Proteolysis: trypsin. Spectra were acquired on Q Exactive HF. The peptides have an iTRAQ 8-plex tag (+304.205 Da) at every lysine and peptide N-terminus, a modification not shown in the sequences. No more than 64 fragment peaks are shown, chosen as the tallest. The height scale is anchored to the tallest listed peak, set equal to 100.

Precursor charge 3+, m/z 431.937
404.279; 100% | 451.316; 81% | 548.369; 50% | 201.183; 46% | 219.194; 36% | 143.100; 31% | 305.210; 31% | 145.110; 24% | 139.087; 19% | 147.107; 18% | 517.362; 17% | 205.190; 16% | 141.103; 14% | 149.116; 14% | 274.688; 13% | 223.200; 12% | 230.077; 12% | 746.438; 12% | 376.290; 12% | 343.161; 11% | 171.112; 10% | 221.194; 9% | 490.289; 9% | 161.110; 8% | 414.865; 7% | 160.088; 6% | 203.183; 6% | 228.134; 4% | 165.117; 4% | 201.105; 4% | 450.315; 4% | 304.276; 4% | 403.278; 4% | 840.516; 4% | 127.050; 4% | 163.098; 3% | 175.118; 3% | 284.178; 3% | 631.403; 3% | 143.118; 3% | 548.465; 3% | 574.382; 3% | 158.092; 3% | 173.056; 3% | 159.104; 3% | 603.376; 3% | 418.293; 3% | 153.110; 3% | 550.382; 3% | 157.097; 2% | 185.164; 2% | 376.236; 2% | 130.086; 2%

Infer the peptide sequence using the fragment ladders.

With m/z 431.937 and charge 3+, the precursor has a neutral mass of 1292.789 Da.

Take a proton (1.007) as the start and read the b series from the N-terminus:
b1 404.279: +403.272 = V with the terminal +304.21
b2 517.362: +113.083 = L/I
b3 574.382: +57.020 = G
b4 631.403: +57.021 = G
b5 746.438: +115.035 = D
Interval from the last b ion to the full peptide (MH+ less H2O): 529.35 = tentatively K(+304.21) + P, order unknown

These steps get as far as VLGGD[gap 529.35], leaving the gaps open. L stands for leucine or isoleucine, which have the same mass.

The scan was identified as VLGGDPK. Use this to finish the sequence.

PK(+304.21) weighs 529.353, for the gap of 529.35.
Whole peptide: calculated 1292.791 Da, measured 1292.789.

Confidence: 99%
Matched peaks:
ion	m/z
b1	404.279
y1	451.316
y2	548.369
tag ion	305.210
b2	517.362
y2^2+	274.688
GGD internal	230.077
b5	746.438
LGGD internal	343.161
LG internal	171.112
LGG internal	228.134
b4	631.403
LG-CO internal	143.118
b3	574.382
GD internal	173.056